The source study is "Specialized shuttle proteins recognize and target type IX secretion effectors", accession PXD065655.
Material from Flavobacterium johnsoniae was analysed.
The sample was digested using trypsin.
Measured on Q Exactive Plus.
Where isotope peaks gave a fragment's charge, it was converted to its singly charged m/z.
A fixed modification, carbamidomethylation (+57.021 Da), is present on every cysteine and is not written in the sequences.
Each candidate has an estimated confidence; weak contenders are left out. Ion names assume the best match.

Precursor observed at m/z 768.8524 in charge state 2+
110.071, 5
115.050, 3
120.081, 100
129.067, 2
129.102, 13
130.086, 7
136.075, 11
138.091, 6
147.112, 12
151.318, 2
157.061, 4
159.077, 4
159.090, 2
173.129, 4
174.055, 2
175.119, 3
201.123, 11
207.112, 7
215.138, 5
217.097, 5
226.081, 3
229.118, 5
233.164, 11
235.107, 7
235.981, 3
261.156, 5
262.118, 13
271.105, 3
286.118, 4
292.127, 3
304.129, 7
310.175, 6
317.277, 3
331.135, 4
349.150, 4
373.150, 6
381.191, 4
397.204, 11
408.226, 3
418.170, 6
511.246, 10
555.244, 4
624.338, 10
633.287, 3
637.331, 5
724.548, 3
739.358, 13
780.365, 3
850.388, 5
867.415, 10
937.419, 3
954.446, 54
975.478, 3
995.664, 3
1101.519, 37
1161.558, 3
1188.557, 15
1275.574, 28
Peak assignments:
147.112,y1
310.175,y2
397.204,y3
511.246,y4
624.338,y5
739.358,y6
867.415,y7
954.446,y8
1101.519,y9
1188.557,y10
1275.574,y11
115.050,b2
262.118,b3
349.150,b4
129.102,y1-H2O
130.086,y1-NH3
850.388,y7-NH3
937.419,y8-NH3
331.135,b4-H2O
418.170,b5-H2O
201.123,internal-DL-CO
207.112,internal-FS-CO
217.097,internal-FS-H2O
229.118,internal-DL
235.107,internal-FS
292.127,internal-GFS
120.081,imm(F)
136.075,imm(Y)
Best match: GGFSSFSQDLNSYK
Posterior probability: 99%
Next best: none found
Modifications: none | Monoisotopic mass: 1535.6892 Da | Error: +0.7 ppm | Explained intensity: 78% | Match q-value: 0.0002